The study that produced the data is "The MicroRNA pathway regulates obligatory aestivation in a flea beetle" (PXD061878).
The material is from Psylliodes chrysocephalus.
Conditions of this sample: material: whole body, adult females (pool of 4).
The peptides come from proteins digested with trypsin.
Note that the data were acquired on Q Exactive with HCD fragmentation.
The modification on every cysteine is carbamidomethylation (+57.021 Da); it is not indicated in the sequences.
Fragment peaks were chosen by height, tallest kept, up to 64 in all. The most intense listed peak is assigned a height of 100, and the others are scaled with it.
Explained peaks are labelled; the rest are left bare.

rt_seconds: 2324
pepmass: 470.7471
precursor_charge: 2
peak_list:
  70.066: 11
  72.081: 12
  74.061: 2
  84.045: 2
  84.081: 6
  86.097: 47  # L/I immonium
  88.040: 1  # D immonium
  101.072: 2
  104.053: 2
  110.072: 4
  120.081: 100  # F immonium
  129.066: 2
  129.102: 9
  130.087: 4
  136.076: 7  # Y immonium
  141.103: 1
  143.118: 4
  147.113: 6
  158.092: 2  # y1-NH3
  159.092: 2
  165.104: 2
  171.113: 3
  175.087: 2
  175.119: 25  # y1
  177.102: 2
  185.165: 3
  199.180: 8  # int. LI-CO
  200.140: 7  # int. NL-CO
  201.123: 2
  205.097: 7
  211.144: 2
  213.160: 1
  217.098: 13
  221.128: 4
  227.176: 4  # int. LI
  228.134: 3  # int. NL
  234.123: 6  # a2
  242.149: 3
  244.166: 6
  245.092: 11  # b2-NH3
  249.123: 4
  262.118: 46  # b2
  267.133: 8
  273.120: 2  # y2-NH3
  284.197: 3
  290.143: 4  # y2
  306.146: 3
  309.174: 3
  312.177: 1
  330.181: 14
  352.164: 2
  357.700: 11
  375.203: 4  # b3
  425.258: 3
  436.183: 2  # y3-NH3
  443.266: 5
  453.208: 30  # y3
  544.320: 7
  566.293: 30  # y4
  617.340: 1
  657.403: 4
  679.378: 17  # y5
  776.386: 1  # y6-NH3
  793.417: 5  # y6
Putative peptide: FNLIYDR
Match confidence: likely, 65%
Alternatives: FNILYDR, long shot, 30%
These differ only by I and L, which have the same mass.